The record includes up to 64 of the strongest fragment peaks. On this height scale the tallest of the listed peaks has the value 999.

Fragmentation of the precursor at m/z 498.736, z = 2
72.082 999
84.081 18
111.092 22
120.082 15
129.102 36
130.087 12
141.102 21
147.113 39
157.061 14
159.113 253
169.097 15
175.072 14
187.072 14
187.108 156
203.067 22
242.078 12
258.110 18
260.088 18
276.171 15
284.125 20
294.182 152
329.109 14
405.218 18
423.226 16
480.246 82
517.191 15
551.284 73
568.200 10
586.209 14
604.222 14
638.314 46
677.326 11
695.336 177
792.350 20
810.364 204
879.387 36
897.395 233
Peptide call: VSDGSAGEFK
Conf.: confident, 99%
Molecular formula: C42H65N11O17 | Bond coverage: 9 of 9 | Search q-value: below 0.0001 | Protein's organism: Chlamydomonas reinhardtii
Peak annotations: 147.113 (y1) | 294.182 (y2) | 423.226 (y3) | 480.246 (y4) | 551.284 (y5) | 638.314 (y6) | 695.336 (y7) | 810.364 (y8) | 897.395 (y9) | 187.108 (b2) | 129.102 (y1-H2O) | 130.087 (y1-NH3) | 276.171 (y2-H2O) | 405.218 (y3-H2O) | 677.326 (y7-H2O) | 792.350 (y8-H2O) | 879.387 (y9-H2O) | 169.097 (b2-H2O) | 284.125 (b3-H2O) | 159.113 (a2) | 175.072 (int(SD-CO)) | 187.072 (int(GE)) | 203.067 (int(SD)) | 242.078 (int(SDG-H2O)) | 258.110 (int(AGE)) | 260.088 (int(SDG)) | 72.082 (imm. V) | 84.081 (imm. K-NH3) | 120.082 (imm. F)

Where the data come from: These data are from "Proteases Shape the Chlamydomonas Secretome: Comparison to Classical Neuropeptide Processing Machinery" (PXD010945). The sample was prepared from Chlamydomonas reinhardtii. Protein digestion was performed with trypsin. These spectra were measured on Orbitrap Fusion.